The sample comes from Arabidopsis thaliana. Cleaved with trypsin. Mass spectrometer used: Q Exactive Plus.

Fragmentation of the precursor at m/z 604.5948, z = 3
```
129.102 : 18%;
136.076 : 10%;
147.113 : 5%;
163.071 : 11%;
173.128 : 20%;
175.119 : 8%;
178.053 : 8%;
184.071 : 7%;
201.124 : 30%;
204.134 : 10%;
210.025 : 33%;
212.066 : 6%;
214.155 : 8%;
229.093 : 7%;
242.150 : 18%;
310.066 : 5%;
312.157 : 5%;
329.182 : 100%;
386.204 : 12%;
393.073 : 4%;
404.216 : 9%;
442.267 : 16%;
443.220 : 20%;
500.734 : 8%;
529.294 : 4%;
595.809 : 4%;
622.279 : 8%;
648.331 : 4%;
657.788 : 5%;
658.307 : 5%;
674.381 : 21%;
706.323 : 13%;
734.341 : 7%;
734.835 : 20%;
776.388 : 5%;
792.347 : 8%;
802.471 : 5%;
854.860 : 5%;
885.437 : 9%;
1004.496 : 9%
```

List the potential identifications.
NNDGPANEN[+0.9840]GYGGGYRR (0.98)

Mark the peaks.
175.119: y1
885.437: y8
443.220: y8++
500.734: y9++
622.279: y11++
706.323: y13++
734.835: y14++
792.347: y15++
229.093: b2
212.066: b2-NH3
136.076: Imm-Y

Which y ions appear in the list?
y1, y8, y9, y11, y13, y14 and y15.

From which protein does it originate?
RGG repeats nuclear RNA binding protein B (RGGB, O23593), residues 84 to 100; it is shared, with other genes numbering 3.

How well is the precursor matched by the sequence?
The calculated m/z equals 604.5946; accordingly, the error equals +0.4 ppm.